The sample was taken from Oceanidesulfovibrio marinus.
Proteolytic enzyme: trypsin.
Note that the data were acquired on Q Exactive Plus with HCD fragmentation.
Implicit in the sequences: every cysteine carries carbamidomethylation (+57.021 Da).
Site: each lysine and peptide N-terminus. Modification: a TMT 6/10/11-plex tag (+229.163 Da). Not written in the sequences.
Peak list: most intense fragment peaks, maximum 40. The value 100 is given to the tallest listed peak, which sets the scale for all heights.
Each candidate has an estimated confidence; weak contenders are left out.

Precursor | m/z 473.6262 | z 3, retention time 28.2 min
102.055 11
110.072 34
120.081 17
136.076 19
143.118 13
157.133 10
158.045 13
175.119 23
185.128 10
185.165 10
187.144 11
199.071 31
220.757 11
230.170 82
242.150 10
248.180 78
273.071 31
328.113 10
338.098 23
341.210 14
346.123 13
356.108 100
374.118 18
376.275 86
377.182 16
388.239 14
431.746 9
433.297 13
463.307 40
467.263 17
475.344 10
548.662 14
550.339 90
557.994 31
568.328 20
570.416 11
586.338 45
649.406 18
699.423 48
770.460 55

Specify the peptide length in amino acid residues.
Length: 10 residues.

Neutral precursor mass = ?
(m/z − 1.00728) × 3 = 1417.857 Da.

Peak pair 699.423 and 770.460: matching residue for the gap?
For a gap of 71.037, the match is alanine (A), with residue mass 71.037.

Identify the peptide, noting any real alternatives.
1) PSATLAVSSK, probability 99%

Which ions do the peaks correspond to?
intact tag at 230.170, y1 at 376.275, y2 at 463.307, y3 at 550.339, b4-H2O at 568.328, b4 at 586.338, y4 at 649.406, b5 at 699.423, b6 at 770.460